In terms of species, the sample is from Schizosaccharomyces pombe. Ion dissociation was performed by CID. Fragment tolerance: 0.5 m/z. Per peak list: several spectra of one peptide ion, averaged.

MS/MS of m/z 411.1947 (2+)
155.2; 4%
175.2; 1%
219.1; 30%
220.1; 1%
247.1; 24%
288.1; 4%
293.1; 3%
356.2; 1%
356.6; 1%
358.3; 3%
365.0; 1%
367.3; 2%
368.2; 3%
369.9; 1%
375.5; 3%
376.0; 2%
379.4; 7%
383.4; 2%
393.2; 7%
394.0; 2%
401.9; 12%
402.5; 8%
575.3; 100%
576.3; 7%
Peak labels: 575.3 y5 | 288.1 y5++ | 247.1 b2 | 219.1 a2 | 401.9 parent-H2O++ | 576.3 y5 13C
Peptide call: M(+15.99)VPTSDR
Reliability: moderate
Other possibilities: none found